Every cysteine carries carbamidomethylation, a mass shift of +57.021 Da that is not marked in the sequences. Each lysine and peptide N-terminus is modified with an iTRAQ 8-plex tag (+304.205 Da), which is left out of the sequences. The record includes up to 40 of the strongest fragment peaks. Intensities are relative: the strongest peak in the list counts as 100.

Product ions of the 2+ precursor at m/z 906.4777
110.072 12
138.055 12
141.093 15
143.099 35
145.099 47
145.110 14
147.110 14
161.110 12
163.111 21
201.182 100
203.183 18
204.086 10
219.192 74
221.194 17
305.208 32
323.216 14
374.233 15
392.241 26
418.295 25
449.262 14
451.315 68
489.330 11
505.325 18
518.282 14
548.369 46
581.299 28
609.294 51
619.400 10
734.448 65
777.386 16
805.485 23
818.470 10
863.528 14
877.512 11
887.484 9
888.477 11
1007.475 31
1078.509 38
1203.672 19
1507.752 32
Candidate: SGCPATEAPWK
Reliability: near certain, 99%
Competing matches: none
Modified residues: only the fixed ones
Elemental formula: C66[13C]14H126N20[15N]2O23S
Bonds covered: 7 of 10
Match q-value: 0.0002
Source protein: Vitellogenin domain-containing protein (C7M84_009025, A0A3R7QMW3)
Taxon: Penaeus vannamei
Ions assigned:
392.241,b1
449.262,b2
451.315,y1
518.282,y6^2
581.299,a3
609.294,b3
734.448,y3
777.386,b5
805.485,y4
1007.475,b7
1078.509,b8
1203.672,y8

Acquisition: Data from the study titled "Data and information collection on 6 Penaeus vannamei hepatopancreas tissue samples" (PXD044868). The material is from Penaeus vannamei. Sample details: material: hepatopancreas; treatment: white spot syndrome virus infection; time: 12 h post infection. Protein digestion was performed with trypsin. These spectra were measured on Q Exactive HF.